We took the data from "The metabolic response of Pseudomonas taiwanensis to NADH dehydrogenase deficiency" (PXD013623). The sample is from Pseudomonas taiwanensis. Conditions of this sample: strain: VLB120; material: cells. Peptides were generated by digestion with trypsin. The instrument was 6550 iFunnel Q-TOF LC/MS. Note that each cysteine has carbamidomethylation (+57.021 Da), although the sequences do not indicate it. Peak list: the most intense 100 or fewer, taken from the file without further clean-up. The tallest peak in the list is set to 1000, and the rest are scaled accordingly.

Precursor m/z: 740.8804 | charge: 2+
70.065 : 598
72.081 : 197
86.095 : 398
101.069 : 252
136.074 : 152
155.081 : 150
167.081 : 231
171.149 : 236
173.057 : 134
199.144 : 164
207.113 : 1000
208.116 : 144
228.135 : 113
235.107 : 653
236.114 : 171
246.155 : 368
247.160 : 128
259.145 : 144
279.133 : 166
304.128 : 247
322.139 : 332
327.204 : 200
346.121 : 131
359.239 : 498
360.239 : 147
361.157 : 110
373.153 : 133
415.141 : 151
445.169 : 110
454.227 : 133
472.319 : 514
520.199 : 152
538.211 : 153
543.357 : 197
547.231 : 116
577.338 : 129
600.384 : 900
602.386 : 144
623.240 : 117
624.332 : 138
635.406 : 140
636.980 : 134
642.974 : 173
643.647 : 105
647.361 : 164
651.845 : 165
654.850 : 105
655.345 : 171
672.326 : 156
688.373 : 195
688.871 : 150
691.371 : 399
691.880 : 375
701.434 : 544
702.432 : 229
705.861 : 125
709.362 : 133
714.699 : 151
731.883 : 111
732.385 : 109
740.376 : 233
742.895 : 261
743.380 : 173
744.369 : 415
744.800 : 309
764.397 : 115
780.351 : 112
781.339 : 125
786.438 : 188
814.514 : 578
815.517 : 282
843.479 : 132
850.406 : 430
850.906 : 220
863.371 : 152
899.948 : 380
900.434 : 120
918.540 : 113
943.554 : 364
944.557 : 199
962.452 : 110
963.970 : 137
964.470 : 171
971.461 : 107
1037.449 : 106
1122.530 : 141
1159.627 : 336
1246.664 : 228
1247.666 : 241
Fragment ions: 246.155 y2 +AR; 359.239 y3 +L; 472.319 y4 +L; 543.357 y5 +A; 600.384 y6 +G; 701.434 y7 +T; 814.514 y8 +L; 943.554 y9 +E; 1159.627 y11 +SE; 1246.664 y12 +S; 235.107 b2 +SF; 322.139 b3 +S; 538.211 b5 +SE; 780.351 b7 +EL; 1122.530 b11; 688.373 y13-H2O++; 304.128 b3-H2O; 520.199 b5-H2O; 863.371 b8-H2O; 207.113 a2; 731.883 precursor-H2O++; 346.121 SEE internal; 86.095 Imm-L/I; 208.116 a2 iso1; 247.160 y2 iso1; 360.239 y3 iso1; 688.871 y13-H2O++ iso1; 702.432 y7 iso1; 732.385 precursor-H2O++ iso1; 815.517 y8 iso1; 944.557 y9 iso1; 1247.666 y12 iso1
Sequences that fit: {"SFSSEELTGALLAR": "very high, 99%"}
Modified residues: none | Molecular formula: C64H105N17O23 | Monoisotopic mass: 1479.7569 Da | Mass error: -7.2 ppm | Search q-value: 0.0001 | Protein: Glutamyl-tRNA(Gln) amidotransferase subunit A (gatA, A0ABR6V4J4) | Species: Pseudomonas taiwanensis | Neutral mass: 1479.746 Da